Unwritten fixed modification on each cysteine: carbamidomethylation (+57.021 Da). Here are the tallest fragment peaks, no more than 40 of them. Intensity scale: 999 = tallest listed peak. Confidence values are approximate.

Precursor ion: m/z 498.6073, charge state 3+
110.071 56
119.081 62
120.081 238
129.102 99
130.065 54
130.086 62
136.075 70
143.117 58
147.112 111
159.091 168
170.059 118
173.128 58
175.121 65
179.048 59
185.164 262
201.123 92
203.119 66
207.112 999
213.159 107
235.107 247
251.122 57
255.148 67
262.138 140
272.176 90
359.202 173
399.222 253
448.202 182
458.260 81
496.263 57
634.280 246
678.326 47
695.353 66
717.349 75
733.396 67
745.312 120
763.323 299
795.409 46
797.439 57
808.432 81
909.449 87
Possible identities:
1) VLTTGINGELHPSR (90%)
Elemental formula: C64H108N20O21
Mass error: +0.2 ppm
Share of listed intensity explained: 16%
Bonds covered: 6 of 13
Residues the ladder does not order: V1-L2, T3-I6, G8-L10, P12-S13
Ion assignments:
mz,ion
175.121,y1
359.202,y3
496.263,y4
795.409,y7
909.449,y8
213.159,b2
185.164,a2
110.071,Imm-H

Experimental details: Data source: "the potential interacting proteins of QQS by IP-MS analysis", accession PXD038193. The sample analysed here came from Arabidopsis thaliana. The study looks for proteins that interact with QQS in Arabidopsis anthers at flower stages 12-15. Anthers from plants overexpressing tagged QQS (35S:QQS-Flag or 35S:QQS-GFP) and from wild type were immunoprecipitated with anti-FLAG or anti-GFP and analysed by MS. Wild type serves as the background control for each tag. Sample conditions: material: anthers; time: flower stage 12-15; genotype: QQS overexpression (35S:QQS-Flag); extract: anti-FLAG immunoprecipitation. The protease used was trypsin. Which instrument and fragmentation? LTQ and HCD.